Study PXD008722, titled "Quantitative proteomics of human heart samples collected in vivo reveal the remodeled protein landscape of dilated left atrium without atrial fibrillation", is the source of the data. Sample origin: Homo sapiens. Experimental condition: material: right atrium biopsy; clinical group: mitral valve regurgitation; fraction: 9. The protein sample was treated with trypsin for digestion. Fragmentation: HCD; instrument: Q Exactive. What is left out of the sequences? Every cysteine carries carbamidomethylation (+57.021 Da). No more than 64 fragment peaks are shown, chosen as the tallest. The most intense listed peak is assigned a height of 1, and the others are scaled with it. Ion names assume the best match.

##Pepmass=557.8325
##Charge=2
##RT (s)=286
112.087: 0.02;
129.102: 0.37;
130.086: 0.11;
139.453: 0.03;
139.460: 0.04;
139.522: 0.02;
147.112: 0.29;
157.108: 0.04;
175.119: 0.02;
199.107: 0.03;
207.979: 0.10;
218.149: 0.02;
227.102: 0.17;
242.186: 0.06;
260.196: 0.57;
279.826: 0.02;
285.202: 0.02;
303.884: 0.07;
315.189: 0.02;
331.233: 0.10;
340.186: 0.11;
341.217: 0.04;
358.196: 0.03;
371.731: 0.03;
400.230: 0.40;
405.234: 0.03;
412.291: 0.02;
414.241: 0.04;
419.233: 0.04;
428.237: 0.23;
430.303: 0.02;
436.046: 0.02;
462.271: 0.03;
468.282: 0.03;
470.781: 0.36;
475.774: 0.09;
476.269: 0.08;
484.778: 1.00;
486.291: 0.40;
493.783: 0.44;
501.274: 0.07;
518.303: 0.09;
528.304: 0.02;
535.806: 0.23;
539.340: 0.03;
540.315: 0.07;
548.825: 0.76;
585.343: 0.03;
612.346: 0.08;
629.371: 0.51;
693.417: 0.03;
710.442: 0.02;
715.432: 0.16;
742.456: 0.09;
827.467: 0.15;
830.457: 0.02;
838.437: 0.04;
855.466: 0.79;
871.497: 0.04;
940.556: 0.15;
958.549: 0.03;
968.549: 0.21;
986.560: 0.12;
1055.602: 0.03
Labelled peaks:
ion	m/z
Imm-R-NH3	112.087
y1-H2O	129.102
y1-NH3	130.086
y1	147.112
int. PE-CO	199.107
int. PE	227.102
y2-H2O	242.186
y2	260.196
b2	285.202
b5^2+	315.189
int. PEL	340.186
b3	400.230
b7-H2O^2+	419.233
b7^2+	428.237
y4-H2O	468.282
b8-H2O^2+	475.774
b8-NH3^2+	476.269
b8^2+	484.778
y4	486.291
b4	501.274
precursor-H2O^2+	548.825
b5-NH3	612.346
b5	629.371
y6	715.432
a7	827.467
y7	830.457
b7-NH3	838.437
b7	855.466
a8	940.556
y8	958.549
b8	968.549
Putative peptide: RKDTKPELK (prob. 99%)
Monoisotopic mass: 1113.6506 Da | Error: -0.1 ppm | Bond coverage: 7 of 8 | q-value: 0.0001 | Source protein: Microtubule-associated protein 1A (MAP1A, P78559) | Measured neutral mass: 1113.650 Da | Order not fixed by the main ion series: P6-E7